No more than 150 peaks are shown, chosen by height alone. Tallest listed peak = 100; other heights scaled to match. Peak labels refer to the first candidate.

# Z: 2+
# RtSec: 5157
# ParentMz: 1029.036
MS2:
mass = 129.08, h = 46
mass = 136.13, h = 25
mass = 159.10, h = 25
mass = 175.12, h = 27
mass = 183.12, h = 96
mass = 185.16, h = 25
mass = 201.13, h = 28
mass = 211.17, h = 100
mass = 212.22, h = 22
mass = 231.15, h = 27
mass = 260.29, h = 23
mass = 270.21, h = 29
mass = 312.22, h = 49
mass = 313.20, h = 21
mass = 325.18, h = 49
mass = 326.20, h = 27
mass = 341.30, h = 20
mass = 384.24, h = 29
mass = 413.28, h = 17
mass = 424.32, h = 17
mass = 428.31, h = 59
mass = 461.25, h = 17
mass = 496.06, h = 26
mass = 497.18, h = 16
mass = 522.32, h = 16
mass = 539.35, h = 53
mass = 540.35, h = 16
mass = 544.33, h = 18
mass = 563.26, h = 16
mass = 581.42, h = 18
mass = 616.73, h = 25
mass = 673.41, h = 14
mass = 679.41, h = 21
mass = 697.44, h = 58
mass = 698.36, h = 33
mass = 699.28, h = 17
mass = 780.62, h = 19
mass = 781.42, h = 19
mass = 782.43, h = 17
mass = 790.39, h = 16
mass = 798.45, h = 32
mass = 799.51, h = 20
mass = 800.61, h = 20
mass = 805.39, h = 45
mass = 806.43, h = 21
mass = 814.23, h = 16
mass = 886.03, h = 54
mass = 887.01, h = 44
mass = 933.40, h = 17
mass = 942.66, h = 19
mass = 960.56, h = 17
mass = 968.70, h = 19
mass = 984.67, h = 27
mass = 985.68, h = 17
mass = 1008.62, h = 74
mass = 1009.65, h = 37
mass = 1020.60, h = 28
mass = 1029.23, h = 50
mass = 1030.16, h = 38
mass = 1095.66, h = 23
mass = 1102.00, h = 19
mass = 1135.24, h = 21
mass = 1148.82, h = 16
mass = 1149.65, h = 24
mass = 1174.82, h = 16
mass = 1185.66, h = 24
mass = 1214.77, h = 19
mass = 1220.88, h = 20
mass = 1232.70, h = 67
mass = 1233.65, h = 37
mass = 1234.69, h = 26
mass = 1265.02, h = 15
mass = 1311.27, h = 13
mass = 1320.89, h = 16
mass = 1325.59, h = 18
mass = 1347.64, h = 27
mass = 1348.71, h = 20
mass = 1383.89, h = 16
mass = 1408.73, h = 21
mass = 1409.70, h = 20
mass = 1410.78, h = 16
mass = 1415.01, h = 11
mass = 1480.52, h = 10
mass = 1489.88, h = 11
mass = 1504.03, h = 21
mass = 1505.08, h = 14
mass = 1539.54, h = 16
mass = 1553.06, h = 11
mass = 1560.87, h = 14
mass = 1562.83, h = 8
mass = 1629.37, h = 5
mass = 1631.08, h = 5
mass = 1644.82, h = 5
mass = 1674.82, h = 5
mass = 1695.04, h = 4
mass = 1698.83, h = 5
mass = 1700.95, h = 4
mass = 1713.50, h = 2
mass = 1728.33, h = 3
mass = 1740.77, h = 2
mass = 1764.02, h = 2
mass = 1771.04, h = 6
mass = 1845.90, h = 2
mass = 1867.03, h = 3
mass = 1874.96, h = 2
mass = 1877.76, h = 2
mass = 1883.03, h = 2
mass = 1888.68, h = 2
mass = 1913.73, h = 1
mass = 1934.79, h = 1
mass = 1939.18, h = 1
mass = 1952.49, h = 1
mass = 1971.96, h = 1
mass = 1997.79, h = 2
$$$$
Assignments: 129.08 y1-H2O, 136.13 immonium Y, 260.29 y2, 341.30 y3-H2O, 384.24 b3, 522.32 y4, 805.39 y7, 806.43 y7 iso1, 886.03 y16^2, 933.40 y8, 942.66 y17^2, 1232.70 y11, 1233.65 y11 iso1, 1347.64 y12, 1348.71 y12 iso1, 1560.87 y14, 1698.83 b15, 1771.04 y16, 1867.03 y17-NH3, 1883.03 a17
Interpretation: [Acetyl]-MLPINVDPDSKPGEYVLK
Conf.: confident
Not ruled out: none found
Modified residues: acetylation on the N-terminus; Elemental formula: C93H149N21O29S; Theoretical neutral mass: 2056.0551 Da; Protein match: Protein furry homolog (Fry, E9Q8I9); Species: Mus musculus; Precursor neutral mass: 2056.057 Da; Order taken from the database: N5-V6, P8-S10, P12-E14, L17-K18

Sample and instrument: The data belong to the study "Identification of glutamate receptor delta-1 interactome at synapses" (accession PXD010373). Organism(s): Mus musculus. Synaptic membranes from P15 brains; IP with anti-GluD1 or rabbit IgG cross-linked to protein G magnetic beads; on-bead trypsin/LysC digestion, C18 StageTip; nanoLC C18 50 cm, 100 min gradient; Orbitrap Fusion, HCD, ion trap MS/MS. Sample details: strain: Swiss; material: brain synaptic membrane fraction; time: postnatal day 15; extract: immunoprecipitation, on-bead tryptic digest. The peptides come from proteins digested with trypsin. Which instrument and fragmentation? Orbitrap Fusion Lumos and HCD. Expect fragment mass errors of up to 0.5 m/z.